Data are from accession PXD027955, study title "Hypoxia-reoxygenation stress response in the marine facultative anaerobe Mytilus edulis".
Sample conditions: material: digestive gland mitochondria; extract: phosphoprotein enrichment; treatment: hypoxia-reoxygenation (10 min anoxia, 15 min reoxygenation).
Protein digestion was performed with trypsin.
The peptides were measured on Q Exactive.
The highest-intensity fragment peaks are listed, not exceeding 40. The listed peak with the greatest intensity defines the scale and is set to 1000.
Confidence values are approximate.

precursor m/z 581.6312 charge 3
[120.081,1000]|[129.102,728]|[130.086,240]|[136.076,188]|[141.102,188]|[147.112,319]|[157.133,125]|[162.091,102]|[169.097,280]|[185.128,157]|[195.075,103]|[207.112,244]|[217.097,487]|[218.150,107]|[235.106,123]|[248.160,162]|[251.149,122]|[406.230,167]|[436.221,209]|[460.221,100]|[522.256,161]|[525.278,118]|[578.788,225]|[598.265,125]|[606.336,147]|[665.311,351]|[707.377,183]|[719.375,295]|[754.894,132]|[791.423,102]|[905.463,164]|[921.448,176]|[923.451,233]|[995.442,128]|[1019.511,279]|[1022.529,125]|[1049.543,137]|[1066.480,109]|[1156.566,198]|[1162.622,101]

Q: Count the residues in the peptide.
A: 17 residues long.

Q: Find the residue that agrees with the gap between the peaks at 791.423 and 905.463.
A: The residue matching the gap of 114.040 is asparagine (N), residue mass 114.043.

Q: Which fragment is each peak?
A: 147.112 y1; 218.150 y2; 406.230 y4; 791.423 y8; 905.463 y9; 1019.511 y10; 1156.566 y11; 578.788 y11^2; 719.375 y14^2; 754.894 y15^2; 235.106 b2; 129.102 y1-H2O; 130.086 y1-NH3; 217.097 b2-H2O; 207.112 a2; 141.102 int AP-CO; 157.133 int AL-CO; 169.097 int AP; 185.128 int AL; 251.149 int LH; 120.081 imm. F

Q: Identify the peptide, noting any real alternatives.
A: FSAPALHNNANSLSTAK (0.99)
Probably co-isolated: IKADRDNHVLHVTDTGIGMTK/4 at m/z 581.06, with 248.160 y2; 436.221 y4; 707.377 y7; 923.451 y9; 1049.543 b9